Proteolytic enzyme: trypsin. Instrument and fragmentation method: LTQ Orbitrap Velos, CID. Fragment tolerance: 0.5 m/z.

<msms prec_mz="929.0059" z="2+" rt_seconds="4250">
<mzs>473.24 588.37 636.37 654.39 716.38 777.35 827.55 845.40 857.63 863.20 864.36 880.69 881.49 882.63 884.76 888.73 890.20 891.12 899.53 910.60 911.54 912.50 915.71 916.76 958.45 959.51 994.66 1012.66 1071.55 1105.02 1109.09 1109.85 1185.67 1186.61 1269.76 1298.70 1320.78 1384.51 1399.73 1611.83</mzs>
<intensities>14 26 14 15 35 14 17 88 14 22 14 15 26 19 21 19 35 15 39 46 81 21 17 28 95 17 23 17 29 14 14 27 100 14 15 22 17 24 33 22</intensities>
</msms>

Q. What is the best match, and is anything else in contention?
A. TALTATLNILEQDNLAR, 99%

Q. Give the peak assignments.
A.
* 473.24 = y4
* 588.37 = y5
* 654.39 = b7-H2O
* 716.38 = y6
* 845.40 = y7
* 881.49 = b9-H2O
* 899.53 = b9
* 958.45 = y8
* 959.51 = y8 iso1
* 994.66 = b10-H2O
* 1012.66 = b10
* 1071.55 = y9
* 1185.67 = y10
* 1186.61 = y10 iso1
* 1269.76 = b12
* 1298.70 = y11
* 1399.73 = y12
* 1611.83 = b15

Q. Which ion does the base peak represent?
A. m/z 1185.67 is assigned as y10, that is, the last 10 residues (NILEQDNLAR), charge 1+.